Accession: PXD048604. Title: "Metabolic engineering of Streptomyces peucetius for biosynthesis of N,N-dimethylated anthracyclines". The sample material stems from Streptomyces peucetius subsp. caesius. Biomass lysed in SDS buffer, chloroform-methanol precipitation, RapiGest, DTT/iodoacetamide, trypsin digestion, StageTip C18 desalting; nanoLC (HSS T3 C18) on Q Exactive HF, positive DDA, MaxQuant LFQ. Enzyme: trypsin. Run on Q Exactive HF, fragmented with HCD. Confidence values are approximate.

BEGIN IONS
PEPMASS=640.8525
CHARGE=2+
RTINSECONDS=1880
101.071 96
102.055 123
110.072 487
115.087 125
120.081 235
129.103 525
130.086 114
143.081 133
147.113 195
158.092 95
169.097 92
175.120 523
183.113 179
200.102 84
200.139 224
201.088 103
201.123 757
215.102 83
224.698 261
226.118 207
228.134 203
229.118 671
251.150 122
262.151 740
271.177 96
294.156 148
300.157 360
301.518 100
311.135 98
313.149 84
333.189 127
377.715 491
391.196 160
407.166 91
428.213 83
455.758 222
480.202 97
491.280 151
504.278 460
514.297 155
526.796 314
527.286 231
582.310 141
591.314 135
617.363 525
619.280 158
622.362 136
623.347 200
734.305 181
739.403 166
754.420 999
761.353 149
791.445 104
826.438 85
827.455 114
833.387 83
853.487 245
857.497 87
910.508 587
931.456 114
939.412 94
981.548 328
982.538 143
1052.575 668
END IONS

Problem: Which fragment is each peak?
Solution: y1 +R 175.120 | y2 +S 262.151 | y3 +E 391.196 | y4 +I 504.278 | y5 +I 617.363 | y6 +H 754.420 | y6^2 377.715 | y7 +V 853.487 | y8 +G 910.508 | y8^2 455.758 | y9 +A 981.548 | y9^2 491.280 | y10 +A 1052.575 | y10^2 526.796 | y11^2 +E 591.314 | b2 +VE 229.118 | b3 +A 300.157 | b5 +AG 428.213 | b6 +V 527.286 | y1-NH3 158.092 | y11-H2O^2 582.310 | a2 201.123 | internal AA-CO 115.087 | internal AA 143.081 | internal AAG 200.102 | internal EA 201.088 | internal AGV 228.134 | internal HI 251.150 | internal GVH 294.156 | imm E 102.055 | imm H 110.072

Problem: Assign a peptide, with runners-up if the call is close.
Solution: VEAAGVHIIESR (confidence 99%)

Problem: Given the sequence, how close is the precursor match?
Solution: The m/z should be 640.8515 in theory, so the error is +1.6 ppm.

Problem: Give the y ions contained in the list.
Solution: y1, y2, y3, y4, y5, y6, y7, y8, y9, y10 and y11.

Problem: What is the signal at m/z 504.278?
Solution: Identity of m/z 504.278: y4 - the last 4 residues (IESR), charge 1+.

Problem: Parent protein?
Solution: SPFH domain-containing protein (OGH68_23605, A0ABY6II18), residues 223 to 234.